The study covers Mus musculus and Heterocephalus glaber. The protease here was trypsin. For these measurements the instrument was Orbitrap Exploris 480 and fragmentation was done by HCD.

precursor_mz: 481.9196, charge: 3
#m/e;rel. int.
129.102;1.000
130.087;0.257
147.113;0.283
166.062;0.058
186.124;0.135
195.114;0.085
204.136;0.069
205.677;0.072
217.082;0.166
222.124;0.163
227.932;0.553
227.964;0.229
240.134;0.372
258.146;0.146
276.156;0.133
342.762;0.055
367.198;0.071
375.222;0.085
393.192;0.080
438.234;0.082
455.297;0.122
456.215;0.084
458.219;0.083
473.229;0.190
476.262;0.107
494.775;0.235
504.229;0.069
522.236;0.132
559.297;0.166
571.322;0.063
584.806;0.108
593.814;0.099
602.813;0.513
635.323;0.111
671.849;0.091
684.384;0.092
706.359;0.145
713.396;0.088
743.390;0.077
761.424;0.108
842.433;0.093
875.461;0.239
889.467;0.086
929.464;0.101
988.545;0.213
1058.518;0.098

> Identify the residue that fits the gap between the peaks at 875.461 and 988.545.
It works out to 113.084, which fits leucine or isoleucine (L/I) (residue mass 113.084).

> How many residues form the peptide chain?
12 amino acid residues.

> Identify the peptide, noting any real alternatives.
[Gln->pyro-Glu]-QKSELNSRLEEK (high, 99%)

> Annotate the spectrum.
129.10: y1-H2O
130.09: y1-NH3
147.11: y1
217.08: int. SE
222.12: b2-H2O
240.13: b2
258.15: y2-H2O
276.16: y2
438.23: y7 2+
456.22: b4
494.78: y8 2+
559.30: y9 2+
584.81: b10 2+
593.81: y10-H2O 2+
602.81: y10 2+
761.42: y6
875.46: y7
988.55: y8

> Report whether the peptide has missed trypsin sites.
2, namely after K2 and R8.

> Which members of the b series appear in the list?
b2, b4 and b10.

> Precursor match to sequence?
Theoretical m/z 481.9195; mass error +0.3 ppm.